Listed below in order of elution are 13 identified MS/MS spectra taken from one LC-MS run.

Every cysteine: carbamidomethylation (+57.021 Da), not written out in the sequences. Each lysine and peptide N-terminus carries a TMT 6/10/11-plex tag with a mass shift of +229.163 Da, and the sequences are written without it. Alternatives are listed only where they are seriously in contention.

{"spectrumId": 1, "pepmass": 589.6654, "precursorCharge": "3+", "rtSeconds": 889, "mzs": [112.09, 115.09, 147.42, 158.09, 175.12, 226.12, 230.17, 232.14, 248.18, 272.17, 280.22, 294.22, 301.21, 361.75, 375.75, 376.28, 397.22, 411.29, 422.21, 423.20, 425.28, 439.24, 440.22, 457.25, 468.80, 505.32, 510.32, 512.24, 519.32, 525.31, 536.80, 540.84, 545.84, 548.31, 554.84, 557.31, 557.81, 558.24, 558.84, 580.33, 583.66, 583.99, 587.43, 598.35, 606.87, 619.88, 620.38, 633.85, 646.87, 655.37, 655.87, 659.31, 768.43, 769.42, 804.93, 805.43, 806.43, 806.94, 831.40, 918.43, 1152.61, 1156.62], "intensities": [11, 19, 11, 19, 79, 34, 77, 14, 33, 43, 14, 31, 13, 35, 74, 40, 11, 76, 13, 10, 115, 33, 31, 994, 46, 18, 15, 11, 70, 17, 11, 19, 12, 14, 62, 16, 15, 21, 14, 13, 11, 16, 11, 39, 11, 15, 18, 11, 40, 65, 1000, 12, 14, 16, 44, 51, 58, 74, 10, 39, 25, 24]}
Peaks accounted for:
- y1 +R, 175.12
- y2 +G, 232.14
- y4 +PQ, 457.25
- y6 +SD, 659.31
- y8 +TA, 831.40
- y9 +S, 918.43
- b1 +K, 587.43
- b1++, 294.22
- b2++ +Y, 375.75
- b3++ +V, 425.28
- b4++ +S, 468.80
- b5++ +T, 519.32
- b6++ +A, 554.84
- b7++ +S, 598.35
- b8++ +D, 655.87
- b10++ +PQ, 768.43
- y1-NH3, 158.09
- y4-H2O, 439.24
- y4-NH3, 440.22
- b5-H2O++, 510.32
- b6-H2O++, 545.84
- b8-H2O++, 646.87
- parent-H2O+++, 583.66
- int. PQ, 226.12
- R-NH3 immonium, 112.09
- intact tag, 230.17
- parent-H2O+++ 13C, 583.99
Possible peptides: {"KYVSTASDPQGR": "very high"}
Formula: C71[13C]8H129N19[15N]2O24 | Calculated mass: 1765.9728 Da | Explained intensity: 76%

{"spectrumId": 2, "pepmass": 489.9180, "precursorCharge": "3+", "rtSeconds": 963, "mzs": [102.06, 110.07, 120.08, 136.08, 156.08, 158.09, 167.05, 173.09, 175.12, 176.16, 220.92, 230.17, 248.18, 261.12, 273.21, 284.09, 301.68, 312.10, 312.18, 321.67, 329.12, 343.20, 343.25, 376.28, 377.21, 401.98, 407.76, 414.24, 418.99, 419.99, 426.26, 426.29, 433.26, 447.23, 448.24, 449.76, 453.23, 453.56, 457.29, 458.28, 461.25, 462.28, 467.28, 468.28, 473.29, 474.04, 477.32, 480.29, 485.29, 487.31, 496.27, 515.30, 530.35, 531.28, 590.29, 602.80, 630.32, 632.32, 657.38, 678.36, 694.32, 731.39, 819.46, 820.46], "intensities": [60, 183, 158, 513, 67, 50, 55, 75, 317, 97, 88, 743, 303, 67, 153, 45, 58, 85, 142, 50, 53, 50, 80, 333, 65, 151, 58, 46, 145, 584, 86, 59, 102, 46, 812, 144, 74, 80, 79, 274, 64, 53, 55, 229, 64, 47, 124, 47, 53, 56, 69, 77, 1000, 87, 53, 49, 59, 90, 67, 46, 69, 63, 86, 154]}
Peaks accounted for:
- y1 +R, 175.12
- y5, 461.25
- y6 +E, 590.29
- b5, 731.39
- y1-NH3, 158.09
- E immonium, 102.06
- F immonium, 120.08
- intact tag, 230.17
Possible peptides: {"QTNSAFEAASGR": "high"}
Formula: C58[13C]4H99N18[15N]O22 | Calculated mass: 1466.7317 Da | Explained intensity: 16%

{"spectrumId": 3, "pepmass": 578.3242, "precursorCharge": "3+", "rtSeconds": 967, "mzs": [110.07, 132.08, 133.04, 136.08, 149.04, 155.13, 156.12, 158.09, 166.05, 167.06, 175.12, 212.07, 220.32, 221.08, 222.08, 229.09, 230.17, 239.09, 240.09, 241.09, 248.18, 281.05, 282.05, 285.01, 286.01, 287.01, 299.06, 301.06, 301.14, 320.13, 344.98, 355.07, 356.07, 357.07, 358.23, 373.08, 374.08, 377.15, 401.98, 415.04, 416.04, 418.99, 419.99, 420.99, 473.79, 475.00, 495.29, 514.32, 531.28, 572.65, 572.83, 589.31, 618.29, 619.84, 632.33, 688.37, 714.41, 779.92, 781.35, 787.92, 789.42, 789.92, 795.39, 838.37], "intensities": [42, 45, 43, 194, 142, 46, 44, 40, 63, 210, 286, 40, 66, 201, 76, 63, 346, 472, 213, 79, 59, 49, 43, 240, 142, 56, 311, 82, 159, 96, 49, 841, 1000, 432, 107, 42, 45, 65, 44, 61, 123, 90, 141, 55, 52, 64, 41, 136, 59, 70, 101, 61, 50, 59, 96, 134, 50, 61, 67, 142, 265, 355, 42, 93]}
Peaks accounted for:
- y1 +R, 175.12
- y5, 589.31
- y6++ +K, 473.79
- y8++ +YE, 619.84
- y9++ +H, 688.37
- b1 +Q, 358.23
- b2 +H, 495.29
- b5++ +YEK, 572.83
- b8++ +PSV, 714.41
- b9++ +M, 779.92
- y1-NH3, 158.09
- parent-NH3+++, 572.65
- H immonium, 110.07
- Y immonium, 136.08
- intact tag, 230.17
Possible peptides: {"QHYEKPSVMR": "high"}
Formula: C71[13C]8H127N19[15N]2O20S | Calculated mass: 1731.9496 Da | Explained intensity: 18%

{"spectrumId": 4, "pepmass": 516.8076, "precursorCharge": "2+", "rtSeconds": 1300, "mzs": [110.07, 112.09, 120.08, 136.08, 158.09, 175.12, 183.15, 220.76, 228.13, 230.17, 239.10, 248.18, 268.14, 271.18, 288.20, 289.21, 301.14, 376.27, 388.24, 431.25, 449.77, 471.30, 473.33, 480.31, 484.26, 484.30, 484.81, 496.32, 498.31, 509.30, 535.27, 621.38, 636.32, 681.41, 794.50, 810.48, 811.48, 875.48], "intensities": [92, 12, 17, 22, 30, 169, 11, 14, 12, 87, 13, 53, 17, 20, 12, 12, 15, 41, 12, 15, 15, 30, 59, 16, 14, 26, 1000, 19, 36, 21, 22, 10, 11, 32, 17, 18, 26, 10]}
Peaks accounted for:
- y1 +R, 175.12
- y2 +L, 288.20
- b2 +SA, 388.24
- b3 +M[Oxidation], 535.27
- y1-NH3, 158.09
- y2-NH3, 271.18
- b5-CH4SO, 681.41
- b6-CH4SO, 794.50
- a1, 289.21
- parent-CH4SO++, 484.81
- R-NH3 immonium, 112.09
- intact tag, 230.17
Possible peptides: {"SAM[Oxidation]PLLR": "high"}
Formula: C42[13C]4H82N11[15N]O12S | Calculated mass: 1031.6000 Da | Explained intensity: 69%

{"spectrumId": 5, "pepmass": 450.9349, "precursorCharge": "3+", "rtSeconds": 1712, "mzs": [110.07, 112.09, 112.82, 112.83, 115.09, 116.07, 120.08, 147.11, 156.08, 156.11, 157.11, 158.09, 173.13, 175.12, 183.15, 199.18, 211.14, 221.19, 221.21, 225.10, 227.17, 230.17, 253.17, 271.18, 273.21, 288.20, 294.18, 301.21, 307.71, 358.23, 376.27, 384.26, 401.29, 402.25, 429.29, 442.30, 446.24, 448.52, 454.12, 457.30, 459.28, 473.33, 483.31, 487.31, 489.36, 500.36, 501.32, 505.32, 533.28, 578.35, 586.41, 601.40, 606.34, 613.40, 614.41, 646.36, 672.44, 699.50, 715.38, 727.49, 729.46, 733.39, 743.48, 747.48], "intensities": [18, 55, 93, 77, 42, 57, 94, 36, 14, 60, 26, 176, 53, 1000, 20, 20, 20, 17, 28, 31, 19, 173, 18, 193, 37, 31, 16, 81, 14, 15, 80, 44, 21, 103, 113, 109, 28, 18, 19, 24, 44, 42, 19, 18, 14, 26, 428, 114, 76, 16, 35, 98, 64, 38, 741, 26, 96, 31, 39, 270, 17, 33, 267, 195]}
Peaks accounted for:
- y1 +K, 376.27
- y2 +E, 505.32
- y2++, 253.17
- b2 +TD, 446.24
- b3 +S, 533.28
- b4 +I, 646.36
- b5 +S, 733.39
- y2-H2O, 487.31
- b5-H2O, 715.38
- intact tag, 230.17
Possible peptides: {"TDSISIEK": "high"}
Formula: C53[13C]8H105N11[15N]2O20 | Calculated mass: 1349.7808 Da | Explained intensity: 10%

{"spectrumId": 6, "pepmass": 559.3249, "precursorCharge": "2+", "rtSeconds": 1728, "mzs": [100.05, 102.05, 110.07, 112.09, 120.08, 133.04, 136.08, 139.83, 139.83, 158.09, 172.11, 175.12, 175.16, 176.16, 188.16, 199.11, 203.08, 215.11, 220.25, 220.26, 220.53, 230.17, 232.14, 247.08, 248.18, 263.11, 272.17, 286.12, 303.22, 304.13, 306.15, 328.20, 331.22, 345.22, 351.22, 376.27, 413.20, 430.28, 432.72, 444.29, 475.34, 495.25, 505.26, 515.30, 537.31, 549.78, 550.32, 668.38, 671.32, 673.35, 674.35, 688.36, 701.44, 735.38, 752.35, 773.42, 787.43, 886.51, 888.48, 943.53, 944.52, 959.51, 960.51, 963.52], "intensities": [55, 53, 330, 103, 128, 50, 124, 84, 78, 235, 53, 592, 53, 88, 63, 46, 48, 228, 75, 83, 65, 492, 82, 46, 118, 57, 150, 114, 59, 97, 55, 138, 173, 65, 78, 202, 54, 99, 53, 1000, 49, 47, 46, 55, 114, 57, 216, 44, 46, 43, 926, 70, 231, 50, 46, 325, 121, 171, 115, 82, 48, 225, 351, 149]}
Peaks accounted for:
- y1 +R, 175.12
- y2 +G, 232.14
- y3 +L, 345.22
- y4 +V, 444.29
- y6 +ED, 688.36
- y7 +V, 787.43
- b1 +T, 331.22
- b2 +V, 430.28
- b4 +ED, 674.35
- b5 +V, 773.42
- b6 +L, 886.51
- b7 +G, 943.53
- y1-NH3, 158.09
- y2-NH3, 215.11
- y3-NH3, 328.20
- a1, 303.22
- parent-H2O++, 550.32
- E immonium, 102.05
- R-NH3 immonium, 112.09
- intact tag, 230.17
Possible peptides: {"TVEDVLGR": "very high"}
Formula: C45[13C]4H85N12[15N]O16 | Calculated mass: 1116.6342 Da | Explained intensity: 56%

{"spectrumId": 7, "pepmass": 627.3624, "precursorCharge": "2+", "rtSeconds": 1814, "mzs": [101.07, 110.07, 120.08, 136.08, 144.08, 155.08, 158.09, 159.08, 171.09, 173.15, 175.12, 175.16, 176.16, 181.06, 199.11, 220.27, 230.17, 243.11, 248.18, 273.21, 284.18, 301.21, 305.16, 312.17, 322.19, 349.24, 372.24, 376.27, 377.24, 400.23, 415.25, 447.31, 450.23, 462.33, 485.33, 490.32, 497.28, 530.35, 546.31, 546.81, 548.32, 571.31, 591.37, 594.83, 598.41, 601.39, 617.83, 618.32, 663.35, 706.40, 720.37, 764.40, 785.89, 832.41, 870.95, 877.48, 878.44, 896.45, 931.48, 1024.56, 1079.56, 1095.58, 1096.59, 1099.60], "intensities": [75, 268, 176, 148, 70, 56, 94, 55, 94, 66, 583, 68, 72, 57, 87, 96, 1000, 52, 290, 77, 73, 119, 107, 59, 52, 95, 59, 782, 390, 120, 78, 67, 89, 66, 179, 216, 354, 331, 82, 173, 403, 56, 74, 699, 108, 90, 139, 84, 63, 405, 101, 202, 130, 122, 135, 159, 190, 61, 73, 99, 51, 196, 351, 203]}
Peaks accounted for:
- y1 +K, 376.27
- y3 +GD, 548.32
- y4 +D, 663.35
- y5 +T, 764.40
- y6 +I, 877.48
- b1 +F, 377.24
- b2 +I, 490.32
- b3 +T, 591.37
- b4 +D, 706.40
- b6 +GD, 878.44
- a1, 349.24
- a2, 462.33
- F immonium, 120.08
- intact tag, 230.17
Possible peptides: {"FITDGDK": "very high"}
Formula: C51[13C]8H94N10[15N]2O17 | Calculated mass: 1252.7069 Da | Explained intensity: 38%

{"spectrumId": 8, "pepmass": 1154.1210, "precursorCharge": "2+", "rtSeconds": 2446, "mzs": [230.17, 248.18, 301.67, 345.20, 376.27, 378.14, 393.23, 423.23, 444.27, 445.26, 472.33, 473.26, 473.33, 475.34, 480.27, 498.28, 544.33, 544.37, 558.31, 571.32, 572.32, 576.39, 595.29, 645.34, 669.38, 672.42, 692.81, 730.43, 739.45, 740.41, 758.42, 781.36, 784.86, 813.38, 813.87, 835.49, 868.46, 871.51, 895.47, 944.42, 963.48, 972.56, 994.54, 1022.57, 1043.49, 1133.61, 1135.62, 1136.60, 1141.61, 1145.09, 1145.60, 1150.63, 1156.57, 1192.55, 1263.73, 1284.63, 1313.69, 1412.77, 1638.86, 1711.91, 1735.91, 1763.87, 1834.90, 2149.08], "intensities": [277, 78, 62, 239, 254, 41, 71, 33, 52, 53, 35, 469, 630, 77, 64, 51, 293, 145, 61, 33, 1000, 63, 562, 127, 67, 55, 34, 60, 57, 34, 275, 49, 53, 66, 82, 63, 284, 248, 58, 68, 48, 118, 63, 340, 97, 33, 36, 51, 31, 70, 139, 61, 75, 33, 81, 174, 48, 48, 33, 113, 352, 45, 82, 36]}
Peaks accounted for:
- y1 +K, 376.27
- y2 +P, 473.33
- y3 +A, 544.37
- y4 +Q, 672.42
- y5 +Y, 835.49
- y9, 1313.69
- y10 +V, 1412.77
- y12 +PE, 1638.86
- y13 +P, 1735.91
- y13++, 868.46
- b1 +D, 345.20
- b2 +Q, 473.26
- b3 +V, 572.32
- b4 +P, 669.38
- b6 +PE, 895.47
- b7 +V, 994.54
- b8 +F, 1141.61
- b13, 1763.87
- b14 +A, 1834.90
- a2, 445.26
- a3, 544.33
- parent-NH3++, 1145.60
- int. VPPE, 423.23
- intact tag, 230.17
Possible peptides: {"DQVPPEVFTTEYQAPK": "very high"}
Formula: C100[13C]8H165N21[15N]2O32 | Calculated mass: 2306.2200 Da | Explained intensity: 56%
Likely interfering peptide: YSDGEYVLQPGEYTVK, 2+, precursor 1153.60. Ions: y2 475.34, b2 480.27, y3 576.39, b3 595.29, y4 739.45, b6 944.42, y7 1022.57, b7 1043.49, y8 1150.63, b8 1156.57, b9 1284.63, y13 1711.91

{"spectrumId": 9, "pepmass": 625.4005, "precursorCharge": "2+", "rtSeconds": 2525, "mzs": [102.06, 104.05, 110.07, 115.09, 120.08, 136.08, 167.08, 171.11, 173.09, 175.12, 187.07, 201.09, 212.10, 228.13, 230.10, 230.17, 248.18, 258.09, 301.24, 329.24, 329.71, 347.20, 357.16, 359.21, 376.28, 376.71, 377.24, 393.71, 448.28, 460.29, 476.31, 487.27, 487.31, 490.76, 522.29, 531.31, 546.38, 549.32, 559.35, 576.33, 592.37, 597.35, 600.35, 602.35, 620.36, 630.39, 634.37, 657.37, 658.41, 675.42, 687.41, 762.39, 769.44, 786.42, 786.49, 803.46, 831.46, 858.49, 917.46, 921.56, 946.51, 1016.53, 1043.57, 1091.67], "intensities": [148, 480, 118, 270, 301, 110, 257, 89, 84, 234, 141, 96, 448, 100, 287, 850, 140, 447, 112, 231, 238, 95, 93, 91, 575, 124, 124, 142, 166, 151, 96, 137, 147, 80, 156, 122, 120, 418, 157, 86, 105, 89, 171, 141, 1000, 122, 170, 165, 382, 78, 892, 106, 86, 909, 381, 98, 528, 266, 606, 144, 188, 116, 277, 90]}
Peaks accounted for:
- y1 +K, 376.28
- y3 +GL, 546.38
- y4 +E, 675.42
- y6 +FV, 921.56
- b1 +V, 329.24
- b2 +F, 476.31
- a1, 301.24
- E immonium, 102.06
- F immonium, 120.08
- intact tag, 230.17
Possible peptides: {"VFVEGLK": "high"}
Formula: C54[13C]8H102N10[15N]2O14 | Calculated mass: 1248.7848 Da | Explained intensity: 17%

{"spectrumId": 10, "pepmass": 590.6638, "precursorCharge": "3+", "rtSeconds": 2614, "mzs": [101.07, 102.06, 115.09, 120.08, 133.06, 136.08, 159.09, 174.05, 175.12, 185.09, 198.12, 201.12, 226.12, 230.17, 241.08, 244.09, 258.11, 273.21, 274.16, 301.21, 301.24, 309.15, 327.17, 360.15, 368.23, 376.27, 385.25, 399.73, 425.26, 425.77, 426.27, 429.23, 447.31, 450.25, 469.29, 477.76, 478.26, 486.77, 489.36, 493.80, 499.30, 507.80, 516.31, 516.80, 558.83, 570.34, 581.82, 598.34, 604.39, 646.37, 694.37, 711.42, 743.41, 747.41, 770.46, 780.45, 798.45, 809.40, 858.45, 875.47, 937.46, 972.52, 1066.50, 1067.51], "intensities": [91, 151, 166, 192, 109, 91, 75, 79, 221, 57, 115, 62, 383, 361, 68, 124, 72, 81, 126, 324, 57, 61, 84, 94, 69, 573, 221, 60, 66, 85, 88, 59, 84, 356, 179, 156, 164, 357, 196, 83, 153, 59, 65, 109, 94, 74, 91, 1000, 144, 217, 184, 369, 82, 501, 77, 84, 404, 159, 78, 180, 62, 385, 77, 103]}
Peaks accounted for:
- y1 +R, 175.12
- y3 +PL, 385.25
- y4 +N, 499.30
- y5 +F, 646.37
- y6 +T, 747.41
- y7 +Q, 875.47
- y8 +P, 972.52
- y8++, 486.77
- b1 +A, 301.21
- b3 +PA, 469.29
- b4 +E, 598.34
- b5 +L, 711.42
- b6 +S, 798.45
- y3-NH3, 368.23
- y7-NH3, 858.45
- y7-H2O++, 429.23
- y8-H2O++, 477.76
- y8-NH3++, 478.26
- b6-H2O, 780.45
- a1, 273.21
- a4, 570.34
- a6, 770.46
- int. SP, 185.09
- int. PQ-CO, 198.12
- int. LS, 201.12
- int. PQ, 226.12
- int. PQT-H2O, 309.15
- int. PQT, 327.17
- Q immonium, 101.07
- E immonium, 102.06
- F immonium, 120.08
- intact tag, 230.17
Possible peptides: {"APAELSPQTFNPLR": "very high"}
Formula: C77[13C]4H129N20[15N]O23 | Calculated mass: 1768.9675 Da | Explained intensity: 64%

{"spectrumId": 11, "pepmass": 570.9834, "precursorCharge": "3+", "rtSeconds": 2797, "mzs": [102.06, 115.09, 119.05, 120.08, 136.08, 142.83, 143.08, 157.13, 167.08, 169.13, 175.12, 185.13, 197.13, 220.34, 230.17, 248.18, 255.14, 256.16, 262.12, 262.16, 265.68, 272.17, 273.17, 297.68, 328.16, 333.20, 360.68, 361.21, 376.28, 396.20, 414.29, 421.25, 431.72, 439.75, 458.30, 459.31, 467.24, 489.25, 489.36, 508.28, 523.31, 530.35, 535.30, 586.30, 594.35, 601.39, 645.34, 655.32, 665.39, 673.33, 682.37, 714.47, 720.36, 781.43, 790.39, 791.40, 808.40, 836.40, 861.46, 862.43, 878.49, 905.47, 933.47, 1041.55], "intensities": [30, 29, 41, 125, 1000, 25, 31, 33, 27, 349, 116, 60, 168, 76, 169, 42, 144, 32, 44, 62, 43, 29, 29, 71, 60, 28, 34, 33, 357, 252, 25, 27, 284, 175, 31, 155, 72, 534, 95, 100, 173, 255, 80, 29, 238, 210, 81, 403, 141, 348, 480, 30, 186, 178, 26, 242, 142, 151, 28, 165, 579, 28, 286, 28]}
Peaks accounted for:
- y1 +K, 376.28
- y2 +M[Oxidation], 523.31
- y2++, 262.16
- y3 +A, 594.35
- y3++, 297.68
- y4 +A, 665.39
- y4++, 333.20
- b1 +M, 361.21
- b2 +F, 508.28
- b4 +PD, 720.36
- b5 +A, 791.40
- b6 +A, 862.43
- b7 +A, 933.47
- y2-CH4SO, 459.31
- y3-CH4SO, 530.35
- y3-CH4SO++, 265.68
- y4-CH4SO, 601.39
- y5-CH4SO, 714.47
- a7, 905.47
- int. AAL, 256.16
- F immonium, 120.08
- intact tag, 230.17
Possible peptides: {"MFPDAAALAAM[Oxidation]K": "very high"}
Formula: C71[13C]8H129N15[15N]2O20S2 | Calculated mass: 1709.9250 Da | Explained intensity: 33%
Likely interfering peptide: SGDPSYPVFNFVR, 3+, precursor 571.97. Ions: y1 175.12, y3 421.25, b3 489.25, y4 535.30, b4 586.30, b5 673.33, y5 682.37, y6 781.43, b6 836.40, y7 878.49, y8 1041.55

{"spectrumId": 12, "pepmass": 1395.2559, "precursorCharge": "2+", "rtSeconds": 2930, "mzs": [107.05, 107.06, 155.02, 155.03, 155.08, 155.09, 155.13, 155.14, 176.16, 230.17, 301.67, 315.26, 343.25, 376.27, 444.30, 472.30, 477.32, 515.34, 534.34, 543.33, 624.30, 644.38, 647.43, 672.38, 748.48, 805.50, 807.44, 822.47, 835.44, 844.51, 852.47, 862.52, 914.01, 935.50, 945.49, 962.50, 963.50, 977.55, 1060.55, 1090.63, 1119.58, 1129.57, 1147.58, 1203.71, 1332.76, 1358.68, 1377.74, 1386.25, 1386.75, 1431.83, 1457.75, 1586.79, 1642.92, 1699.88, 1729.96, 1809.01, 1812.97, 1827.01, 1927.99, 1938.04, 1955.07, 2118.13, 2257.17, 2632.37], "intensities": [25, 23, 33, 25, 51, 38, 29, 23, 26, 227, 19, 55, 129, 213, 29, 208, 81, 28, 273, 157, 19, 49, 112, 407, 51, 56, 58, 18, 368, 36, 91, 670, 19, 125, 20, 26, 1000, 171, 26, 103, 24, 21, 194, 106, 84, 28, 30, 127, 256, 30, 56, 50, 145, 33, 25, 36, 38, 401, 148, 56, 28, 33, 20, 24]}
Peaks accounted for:
- y1 +K, 376.27
- y2 +T, 477.32
- y3 +G, 534.34
- y4 +L, 647.43
- y5 +T, 748.48
- y6 +G, 805.50
- y7 +G, 862.52
- y8 +D, 977.55
- y9 +L, 1090.63
- y10 +L, 1203.71
- y11 +E, 1332.76
- y12 +V, 1431.83
- y14 +PN, 1642.92
- y15 +S, 1729.96
- y16 +P, 1827.01
- y16++, 914.01
- y17 +Q, 1955.07
- y18 +Y, 2118.13
- b1 +L, 343.25
- b2 +E, 472.30
- b3 +A, 543.33
- b4 +E, 672.38
- b5 +Y, 835.44
- b6 +Q, 963.50
- b7 +P, 1060.55
- b8 +S, 1147.58
- b10 +PN, 1358.68
- b11 +V, 1457.75
- b12 +E, 1586.79
- b13 +L, 1699.88
- b14 +L, 1812.97
- b15 +D, 1927.99
- y7-H2O, 844.51
- y16-H2O, 1809.01
- y17-NH3, 1938.04
- b6-H2O, 945.49
- b8-H2O, 1129.57
- a1, 315.26
- a2, 444.30
- a3, 515.34
- a4, 644.38
- a5, 807.44
- a6, 935.50
- a8, 1119.58
- parent-H2O++, 1386.25
- parent-NH3++, 1386.75
- int. PSPNVE, 624.30
- intact tag, 230.17
Possible peptides: {"LEAEYQPSPNVELLDGGTLGTK": "very high"}
Formula: C118[13C]8H203N27[15N]2O41 | Calculated mass: 2788.4900 Da | Explained intensity: 93%

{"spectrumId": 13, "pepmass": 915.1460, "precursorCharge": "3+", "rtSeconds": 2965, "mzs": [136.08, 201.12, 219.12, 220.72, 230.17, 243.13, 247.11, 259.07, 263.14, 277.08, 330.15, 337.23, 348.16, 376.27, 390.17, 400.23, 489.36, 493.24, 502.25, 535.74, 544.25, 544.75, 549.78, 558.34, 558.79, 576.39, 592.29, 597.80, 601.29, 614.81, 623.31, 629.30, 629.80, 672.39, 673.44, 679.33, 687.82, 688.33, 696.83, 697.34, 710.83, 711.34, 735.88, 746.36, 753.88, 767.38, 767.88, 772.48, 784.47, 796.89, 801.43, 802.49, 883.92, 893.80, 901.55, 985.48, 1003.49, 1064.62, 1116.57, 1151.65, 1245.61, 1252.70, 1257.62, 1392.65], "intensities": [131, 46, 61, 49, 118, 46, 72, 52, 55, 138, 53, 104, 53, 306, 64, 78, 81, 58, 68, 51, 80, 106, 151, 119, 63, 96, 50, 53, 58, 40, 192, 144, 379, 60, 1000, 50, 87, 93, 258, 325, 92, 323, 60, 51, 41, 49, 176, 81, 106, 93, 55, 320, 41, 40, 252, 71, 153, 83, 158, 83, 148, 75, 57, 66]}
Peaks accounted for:
- y1 +K, 376.27
- y2 +L, 489.36
- y3 +S, 576.39
- y4 +P, 673.44
- y4++, 337.23
- y5 +E, 802.49
- y6 +V, 901.55
- y7 +Y, 1064.62
- y8 +S, 1151.65
- y9 +T, 1252.70
- b3 +NTI, 558.34
- b4 +N, 672.39
- b5 +E, 801.43
- b7 +DS, 1003.49
- b8 +L, 1116.57
- b9 +E, 1245.61
- b10 +M[Oxidation], 1392.65
- y5-H2O, 784.47
- b7-H2O, 985.48
- int. SL, 201.12
- int. M[Oxidation]V-CO, 219.12
- int. LE, 243.13
- int. M[Oxidation]V, 247.11
- int. EM[Oxidation]-H2O, 259.07
- int. YV, 263.14
- int. EM[Oxidation], 277.08
- int. M[Oxidation]VT-H2O, 330.15
- int. M[Oxidation]VT, 348.16
- int. LEM[Oxidation], 390.17
- Y immonium, 136.08
- intact tag, 230.17
Possible peptides: {"NTINEDSLEM[Oxidation]VTSYVEPSLK": "very high"}
Formula: C113[13C]8H197N25[15N]2O42S | Calculated mass: 2742.4039 Da | Explained intensity: 54%

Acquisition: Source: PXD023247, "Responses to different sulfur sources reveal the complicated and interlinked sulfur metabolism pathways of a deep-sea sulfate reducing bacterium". The sample material stems from Oceanidesulfovibrio marinus. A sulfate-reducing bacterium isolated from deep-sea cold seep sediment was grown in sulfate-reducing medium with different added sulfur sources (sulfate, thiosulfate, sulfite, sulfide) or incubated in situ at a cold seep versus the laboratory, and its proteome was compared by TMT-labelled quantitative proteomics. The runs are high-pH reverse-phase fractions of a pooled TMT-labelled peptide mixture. Proteins were proteolysed with trypsin. Peptides were fragmented with HCD and the spectra were recorded on Q Exactive Plus.